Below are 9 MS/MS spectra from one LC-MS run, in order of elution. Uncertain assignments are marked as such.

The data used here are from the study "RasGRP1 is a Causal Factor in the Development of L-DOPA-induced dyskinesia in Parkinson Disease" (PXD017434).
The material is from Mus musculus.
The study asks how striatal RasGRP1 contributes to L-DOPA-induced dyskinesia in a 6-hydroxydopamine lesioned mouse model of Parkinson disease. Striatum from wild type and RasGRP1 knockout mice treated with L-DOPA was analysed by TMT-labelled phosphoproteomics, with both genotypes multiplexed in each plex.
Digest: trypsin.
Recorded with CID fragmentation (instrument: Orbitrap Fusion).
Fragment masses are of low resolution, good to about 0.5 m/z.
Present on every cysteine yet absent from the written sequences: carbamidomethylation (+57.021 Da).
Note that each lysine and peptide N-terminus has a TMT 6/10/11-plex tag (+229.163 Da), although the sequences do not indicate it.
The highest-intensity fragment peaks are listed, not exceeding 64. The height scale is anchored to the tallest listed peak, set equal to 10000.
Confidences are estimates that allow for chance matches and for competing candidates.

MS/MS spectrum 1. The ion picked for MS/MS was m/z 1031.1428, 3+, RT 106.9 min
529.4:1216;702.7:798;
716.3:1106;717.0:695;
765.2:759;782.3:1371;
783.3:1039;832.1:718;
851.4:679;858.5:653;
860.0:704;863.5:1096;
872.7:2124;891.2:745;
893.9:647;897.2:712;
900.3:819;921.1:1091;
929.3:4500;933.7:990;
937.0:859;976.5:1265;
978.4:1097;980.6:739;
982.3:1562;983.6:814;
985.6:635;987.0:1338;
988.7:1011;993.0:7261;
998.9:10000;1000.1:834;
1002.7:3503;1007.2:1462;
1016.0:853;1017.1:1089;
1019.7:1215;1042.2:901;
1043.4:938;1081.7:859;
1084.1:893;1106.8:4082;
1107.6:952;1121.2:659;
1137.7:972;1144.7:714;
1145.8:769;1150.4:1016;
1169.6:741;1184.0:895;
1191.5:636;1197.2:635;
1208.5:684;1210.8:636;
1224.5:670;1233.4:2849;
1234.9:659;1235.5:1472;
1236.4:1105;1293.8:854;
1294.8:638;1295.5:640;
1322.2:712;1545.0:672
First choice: STLAQSYTPDHPSELPEEPSS(ph)PQER
Assignment confidence: fair
Next best: STLAQSYTPDHPSELPEEPS(ph)SPQER (speculative)
Peaks accounted for, taking the likeliest candidate: y4 (529.4), y10 (1235.5), y15++ (900.3), b7 (980.6), b8 (1081.7), b10 (1293.8), b11++ (716.3), b14++ (872.7), b15++ (929.3), b17++ (1042.2), b18++ (1106.8), y6-H2O (765.2), b21-H3PO4++ (1233.4), y7-H3PO4 or y14-H3PO4++ (782.3), b14-H2O++ or y7-NH3 (863.5), precursor-H3PO4+++ (998.9), y10 isotope (1236.4), b10 isotope (1294.8)

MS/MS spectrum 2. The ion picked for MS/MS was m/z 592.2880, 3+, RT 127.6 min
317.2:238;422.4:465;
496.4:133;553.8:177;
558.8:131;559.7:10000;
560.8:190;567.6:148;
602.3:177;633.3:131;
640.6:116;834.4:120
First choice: SWVYS(ph)PLHYSAR
Assignment confidence: good
Chemical formula: C77[13C]4H117N19[15N]O23P
Source protein: Phosphatidylinositol 4-phosphate 5-kinase type-1 gamma (Pip5k1c, O70161)
Order not shown by the fragments: W2-S5, P6-R12
Peaks accounted for: y7++ (422.4), b1 (317.2), precursor-H3PO4+++ (559.7)

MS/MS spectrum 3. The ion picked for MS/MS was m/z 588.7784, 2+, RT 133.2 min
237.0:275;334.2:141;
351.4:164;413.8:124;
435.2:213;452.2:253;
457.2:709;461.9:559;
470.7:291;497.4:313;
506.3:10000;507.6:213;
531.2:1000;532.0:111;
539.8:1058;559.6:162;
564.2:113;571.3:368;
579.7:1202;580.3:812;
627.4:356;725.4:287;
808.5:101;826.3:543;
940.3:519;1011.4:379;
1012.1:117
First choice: S(ph)QSLTNAF
Assignment confidence: tentative
Next best: SQS(ph)LTNAF (tentative)
Peaks accounted for, taking the likeliest candidate: y2 (237.0), y4 (452.2), b4 (725.4), b5 (826.3), b6 (940.3), b7 (1011.4), y4-NH3 (435.2), b4-H3PO4 (627.4), precursor-H3PO4++ (539.8), precursor-H2O++ (579.7)

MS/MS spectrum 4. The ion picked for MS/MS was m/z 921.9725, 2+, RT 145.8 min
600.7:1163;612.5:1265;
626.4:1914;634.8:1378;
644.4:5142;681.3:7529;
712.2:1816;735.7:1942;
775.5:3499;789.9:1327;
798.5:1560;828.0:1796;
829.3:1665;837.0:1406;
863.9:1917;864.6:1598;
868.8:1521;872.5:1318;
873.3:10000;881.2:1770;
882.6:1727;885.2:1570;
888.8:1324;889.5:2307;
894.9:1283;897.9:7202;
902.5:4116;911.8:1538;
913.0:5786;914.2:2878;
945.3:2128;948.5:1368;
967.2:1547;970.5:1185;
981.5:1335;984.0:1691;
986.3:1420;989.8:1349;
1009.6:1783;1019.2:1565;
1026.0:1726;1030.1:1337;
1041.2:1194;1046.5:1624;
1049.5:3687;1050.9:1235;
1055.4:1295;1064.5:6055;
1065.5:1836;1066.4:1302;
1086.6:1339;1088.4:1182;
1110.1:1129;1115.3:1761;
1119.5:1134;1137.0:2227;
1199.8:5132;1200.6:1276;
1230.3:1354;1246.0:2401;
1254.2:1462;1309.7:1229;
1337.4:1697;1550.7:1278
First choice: PRES(ph)PPLLPLGTPC
Assignment confidence: speculative
Peaks accounted for: y6 (644.4), y10 (1064.5), b3 (612.5), b7 (1086.6), b8 (1199.8), y6-H2O (626.4), b4-H3PO4 (681.3), b12-H3PO4++ (735.7), precursor-H3PO4++ (873.3), precursor-H2O++ (913.0), y10 isotope (1065.5)

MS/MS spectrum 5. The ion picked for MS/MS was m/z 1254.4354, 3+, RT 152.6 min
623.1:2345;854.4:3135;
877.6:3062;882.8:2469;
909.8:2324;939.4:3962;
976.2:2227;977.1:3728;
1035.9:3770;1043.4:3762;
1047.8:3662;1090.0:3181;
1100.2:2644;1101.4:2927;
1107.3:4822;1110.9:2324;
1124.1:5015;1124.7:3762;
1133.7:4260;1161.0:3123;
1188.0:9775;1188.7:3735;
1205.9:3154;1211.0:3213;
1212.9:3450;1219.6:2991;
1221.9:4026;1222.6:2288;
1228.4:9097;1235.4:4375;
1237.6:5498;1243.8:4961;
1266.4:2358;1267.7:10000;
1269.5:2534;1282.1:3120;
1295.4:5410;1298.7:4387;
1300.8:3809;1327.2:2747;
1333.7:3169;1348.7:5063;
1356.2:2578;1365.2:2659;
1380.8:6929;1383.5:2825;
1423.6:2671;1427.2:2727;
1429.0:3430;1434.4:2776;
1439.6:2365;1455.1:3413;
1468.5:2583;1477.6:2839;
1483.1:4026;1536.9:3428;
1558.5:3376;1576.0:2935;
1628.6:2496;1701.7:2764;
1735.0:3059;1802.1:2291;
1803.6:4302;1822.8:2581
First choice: QPAAGMGPPLPLLLLLLLPPPLPRALPAPASARGR
Assignment confidence: tentative
Peaks accounted for: b8 (939.4), b22++ (1221.9), b24++ (1348.7), b22-H2O++ (1212.9)

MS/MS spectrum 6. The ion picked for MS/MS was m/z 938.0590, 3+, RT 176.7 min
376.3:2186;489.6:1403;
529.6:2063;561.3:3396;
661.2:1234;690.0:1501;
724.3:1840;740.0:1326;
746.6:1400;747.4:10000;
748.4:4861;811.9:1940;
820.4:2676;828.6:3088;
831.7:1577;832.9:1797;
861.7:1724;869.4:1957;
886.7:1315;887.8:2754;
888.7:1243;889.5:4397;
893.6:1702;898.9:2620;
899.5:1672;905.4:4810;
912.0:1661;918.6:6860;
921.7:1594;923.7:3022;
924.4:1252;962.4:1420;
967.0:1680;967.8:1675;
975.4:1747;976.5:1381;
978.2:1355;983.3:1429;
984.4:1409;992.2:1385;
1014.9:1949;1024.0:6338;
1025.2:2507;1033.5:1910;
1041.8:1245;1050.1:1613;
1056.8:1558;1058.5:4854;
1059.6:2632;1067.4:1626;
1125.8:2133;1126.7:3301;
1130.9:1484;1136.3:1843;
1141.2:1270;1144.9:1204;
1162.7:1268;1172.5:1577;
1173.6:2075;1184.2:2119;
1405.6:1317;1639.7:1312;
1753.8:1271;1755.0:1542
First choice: GDEDFQS(ph)DSDSFNPTLWEEQR with an M+1 precursor
Assignment confidence: tentative
Next best: GDEDFQSDS(ph)DSFNPTLWEEQR with an M+1 precursor (speculative); GDEDFQSDSDS(ph)FNPTLWEEQR with an M+1 precursor (speculative)
Peaks accounted for, taking the likeliest candidate: y4 (561.3), y5 (747.4), y8 (1058.5), y9 (1172.5), y18++ (1141.2), b10 (1405.6), b12 (1639.7), b12++ (820.4), b13 (1753.8), b17++ (1125.8), b13-H3PO4++ (828.6), b16-H2O++ (1024.0), precursor-H3PO4+++ (905.4), y5 isotope (748.4), y8 isotope (1059.6)

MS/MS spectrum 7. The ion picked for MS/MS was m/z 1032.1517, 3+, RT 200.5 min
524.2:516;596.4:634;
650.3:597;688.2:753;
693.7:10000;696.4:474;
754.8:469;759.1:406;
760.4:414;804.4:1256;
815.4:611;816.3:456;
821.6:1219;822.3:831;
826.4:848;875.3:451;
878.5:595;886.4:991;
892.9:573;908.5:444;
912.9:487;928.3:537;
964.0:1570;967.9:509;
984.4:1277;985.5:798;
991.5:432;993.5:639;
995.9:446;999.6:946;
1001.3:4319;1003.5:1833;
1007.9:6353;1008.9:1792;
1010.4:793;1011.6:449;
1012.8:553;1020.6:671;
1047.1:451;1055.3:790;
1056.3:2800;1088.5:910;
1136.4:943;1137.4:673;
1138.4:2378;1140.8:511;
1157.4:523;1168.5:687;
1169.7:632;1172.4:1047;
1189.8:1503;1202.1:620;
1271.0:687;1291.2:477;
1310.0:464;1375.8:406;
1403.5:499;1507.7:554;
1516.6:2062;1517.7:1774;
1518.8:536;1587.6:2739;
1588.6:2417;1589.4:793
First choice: S(ph)PEPTLTMNGLGAASAEGPNEEAQGLSR with an M+1 precursor
Assignment confidence: speculative
Next best: SPEPT(ph)LTMNGLGAASAEGPNEEAQGLSR with an M+1 precursor (speculative)
Peaks accounted for, taking the likeliest candidate: y7 (760.4), y9 (1003.5), y17++ (822.3), b5 (821.6), b12 (1507.7), precursor-H3PO4+++ (999.6)

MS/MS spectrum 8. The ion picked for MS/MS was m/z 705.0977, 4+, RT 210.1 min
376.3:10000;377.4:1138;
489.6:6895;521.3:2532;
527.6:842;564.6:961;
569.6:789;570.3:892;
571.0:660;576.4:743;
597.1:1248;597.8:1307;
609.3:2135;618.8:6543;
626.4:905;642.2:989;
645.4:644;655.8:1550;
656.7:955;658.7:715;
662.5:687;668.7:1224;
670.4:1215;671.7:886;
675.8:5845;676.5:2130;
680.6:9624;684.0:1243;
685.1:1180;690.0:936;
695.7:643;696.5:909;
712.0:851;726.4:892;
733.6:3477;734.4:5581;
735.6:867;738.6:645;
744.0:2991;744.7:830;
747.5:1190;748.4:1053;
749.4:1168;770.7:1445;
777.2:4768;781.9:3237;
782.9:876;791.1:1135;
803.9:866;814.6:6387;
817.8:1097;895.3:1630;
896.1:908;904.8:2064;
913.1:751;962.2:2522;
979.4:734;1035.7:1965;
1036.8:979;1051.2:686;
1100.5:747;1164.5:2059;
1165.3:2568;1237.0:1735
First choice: SLMS(ph)S(ph)PEDLTKDFEELK with an M+1 precursor
Assignment confidence: fair
Next best: S(ph)LMSS(ph)PEDLTKDFEELK with an M+1 precursor (speculative); S(ph)LMS(ph)SPEDLTKDFEELK with an M+1 precursor (speculative)
Source protein: Microtubule-associated protein 1B (Map1b, P14873)
Peaks accounted for, taking the likeliest candidate: y1 (376.3), y2 (489.6), y4 (747.5), y7++ (684.0), y8++ (734.4), y9++ (791.1), b5 (895.3), b8++ (618.8), b9++ (675.8), b13++ (1035.7), b15++ (1164.5), b9-H3PO4++ (626.4), b14-H3PO4++ (1051.2), precursor-H3PO4++++ (680.6), y1 isotope (377.4), b5 isotope (896.1)

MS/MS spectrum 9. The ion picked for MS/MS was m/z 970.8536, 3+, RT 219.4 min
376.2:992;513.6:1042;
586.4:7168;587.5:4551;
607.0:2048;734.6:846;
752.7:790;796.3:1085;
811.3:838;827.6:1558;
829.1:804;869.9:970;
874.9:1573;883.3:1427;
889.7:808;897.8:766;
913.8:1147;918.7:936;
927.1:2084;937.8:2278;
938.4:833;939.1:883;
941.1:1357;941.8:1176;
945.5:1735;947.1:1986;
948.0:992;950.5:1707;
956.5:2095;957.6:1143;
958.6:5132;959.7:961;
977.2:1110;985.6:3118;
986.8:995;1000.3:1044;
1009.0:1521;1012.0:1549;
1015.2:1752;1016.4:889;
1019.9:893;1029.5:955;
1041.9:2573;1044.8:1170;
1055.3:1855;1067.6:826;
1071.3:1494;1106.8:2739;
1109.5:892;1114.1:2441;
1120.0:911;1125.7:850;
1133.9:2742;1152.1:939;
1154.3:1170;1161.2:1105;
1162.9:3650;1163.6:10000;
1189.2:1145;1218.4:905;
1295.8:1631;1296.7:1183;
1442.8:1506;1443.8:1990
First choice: VIS(ph)T(ph)PPTPIFPISDDIGAIPIK with an M+1 precursor
Assignment confidence: tentative
Next best: VIST(ph)PPT(ph)PIFPISDDIGAIPIK with an M+1 precursor (speculative); VIS(ph)TPPT(ph)PIFPISDDIGAIPIK with an M+1 precursor (speculative)
Source protein: Receptor-type tyrosine-protein phosphatase zeta (Ptprz1, B9EKR1)
Peaks accounted for, taking the likeliest candidate: y1 (376.2), y3 (586.4), y6 (827.6), y12++ (734.6), y17++ (1012.0), b9 (1295.8), b10 (1442.8), b15++ (985.6), b16++ (1041.9), b19++ (1162.9), y5-H2O (752.7), b7-H2O (1067.6), b9 isotope (1296.7)